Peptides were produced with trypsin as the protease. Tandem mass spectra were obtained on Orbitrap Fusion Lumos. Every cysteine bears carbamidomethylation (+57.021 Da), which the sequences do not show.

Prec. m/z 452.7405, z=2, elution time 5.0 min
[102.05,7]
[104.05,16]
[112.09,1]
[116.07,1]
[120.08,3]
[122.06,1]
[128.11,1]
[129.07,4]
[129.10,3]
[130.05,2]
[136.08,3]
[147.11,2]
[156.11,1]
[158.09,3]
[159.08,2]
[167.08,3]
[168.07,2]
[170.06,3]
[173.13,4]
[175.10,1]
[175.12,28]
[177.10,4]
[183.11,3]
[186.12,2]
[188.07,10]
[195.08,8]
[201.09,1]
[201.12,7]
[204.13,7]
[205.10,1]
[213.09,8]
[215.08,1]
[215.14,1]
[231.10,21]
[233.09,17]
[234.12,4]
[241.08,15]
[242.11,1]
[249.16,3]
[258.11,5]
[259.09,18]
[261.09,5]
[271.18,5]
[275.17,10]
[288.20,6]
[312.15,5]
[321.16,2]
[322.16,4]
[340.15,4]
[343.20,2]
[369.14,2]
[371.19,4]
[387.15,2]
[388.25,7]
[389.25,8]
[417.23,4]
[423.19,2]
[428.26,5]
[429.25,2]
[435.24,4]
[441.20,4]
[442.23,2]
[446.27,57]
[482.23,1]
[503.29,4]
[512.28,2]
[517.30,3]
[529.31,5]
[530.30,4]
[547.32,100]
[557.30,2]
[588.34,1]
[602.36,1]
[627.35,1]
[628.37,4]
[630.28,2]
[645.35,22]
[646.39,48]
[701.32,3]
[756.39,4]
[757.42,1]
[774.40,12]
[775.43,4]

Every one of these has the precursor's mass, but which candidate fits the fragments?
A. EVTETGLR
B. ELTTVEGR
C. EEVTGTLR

C, sequence EEVTGTLR. Per candidate, the matched b and y ions number 4 for A, 2 for B and 8 for C.

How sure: 99%
Peak assignments: 175.12 y(1), 288.20 y(2), 389.25 y(3), 446.27 y(4), 547.32 y(5), 646.39 y(6), 775.43 y(7), 259.09 b(2), 158.09 y(1)-17, 271.18 y(2)-17, 428.26 y(4)-18, 429.25 y(4)-17, 529.31 y(5)-18, 628.37 y(6)-18, 757.42 y(7)-18, 241.08 b(2)-18, 340.15 b(3)-18, 441.20 b(4)-18, 102.05 a(1), 231.10 a(2), 159.08 int. TG, 173.13 int. VT-28, 183.11 int. VT-18, 201.12 int. VT, 215.14 int. TL, 112.09 immonium R-17
Further peaks fit a co-eluting peptide: MEGAELAGK (2+, m/z 453.22): 147.11 y(1), 204.13 y(2), 261.09 b(2), 275.17 y(3), 388.25 y(4), 517.30 y(5), 588.34 y(6), 645.35 y(7), 774.40 y(8)